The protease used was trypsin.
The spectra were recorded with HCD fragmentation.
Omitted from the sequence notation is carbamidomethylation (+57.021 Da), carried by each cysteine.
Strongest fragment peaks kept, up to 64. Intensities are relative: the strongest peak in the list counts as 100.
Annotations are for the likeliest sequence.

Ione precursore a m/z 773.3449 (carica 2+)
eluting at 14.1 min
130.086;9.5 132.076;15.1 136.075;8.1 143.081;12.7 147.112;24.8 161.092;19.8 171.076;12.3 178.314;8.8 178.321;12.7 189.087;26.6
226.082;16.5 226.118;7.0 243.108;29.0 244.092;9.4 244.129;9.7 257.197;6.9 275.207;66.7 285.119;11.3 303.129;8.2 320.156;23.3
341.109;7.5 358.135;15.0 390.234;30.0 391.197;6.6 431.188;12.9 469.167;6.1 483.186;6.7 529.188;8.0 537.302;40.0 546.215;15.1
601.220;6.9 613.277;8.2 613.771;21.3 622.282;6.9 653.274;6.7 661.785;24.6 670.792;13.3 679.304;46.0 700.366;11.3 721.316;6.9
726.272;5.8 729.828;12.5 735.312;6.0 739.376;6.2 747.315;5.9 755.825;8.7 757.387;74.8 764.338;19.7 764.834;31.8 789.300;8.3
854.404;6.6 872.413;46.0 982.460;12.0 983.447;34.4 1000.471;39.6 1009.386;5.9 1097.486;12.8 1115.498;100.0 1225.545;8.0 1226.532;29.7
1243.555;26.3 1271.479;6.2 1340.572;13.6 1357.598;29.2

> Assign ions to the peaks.
147.112 = y1 | 275.207 = y2 | 390.234 = y3 | 537.302 = y4 | 700.366 = y5 | 757.387 = y6 | 872.413 = y7 | 1000.471 = y8 | 1115.498 = y9 | 1243.555 = y10 | 622.282 = y10++ | 1357.598 = y11 | 679.304 = y11++ | 729.828 = y12++ | 189.087 = b2 | 303.129 = b3 | 431.188 = b4 | 546.215 = b5 | 789.300 = b7 | 1009.386 = b9 | 1271.479 = b11 | 130.086 = y1-NH3 | 257.197 = y2-H2O | 739.376 = y6-H2O | 854.404 = y7-H2O | 982.460 = y8-H2O | 983.447 = y8-NH3 | 1097.486 = y9-H2O | 1225.545 = y10-H2O | 1226.532 = y10-NH3 | 613.277 = y10-H2O++ | 613.771 = y10-NH3++ | 1340.572 = y11-NH3 | 670.792 = y11-NH3++ | 721.316 = y12-NH3++ | 171.076 = b2-H2O | 285.119 = b3-H2O | 529.188 = b5-NH3 | 161.092 = a2 | 764.338 = p-H2O++ | 764.834 = p-NH3++ | 243.108 = int NQ | 244.092 = int QD | 244.129 = int DK | 358.135 = int NQD | 391.197 = int FDK | 483.186 = int DGYF | 136.075 = Imm-Y

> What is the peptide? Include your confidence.
STNQDQDGYFDKK
Assignment confidence: 99%
Other candidates: nothing close

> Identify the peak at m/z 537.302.
That peak, m/z 537.302, is y4: the last 4 residues (FDKK), charge 1+.

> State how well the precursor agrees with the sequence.
The deviation from the calculated m/z of 773.3444 is +0.6 ppm.

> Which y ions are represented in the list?
y1, y2, y3, y4, y5, y6, y7, y8, y9, y10, y11 and y12.

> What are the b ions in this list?
b2, b3, b4, b5, b7, b9 and b11.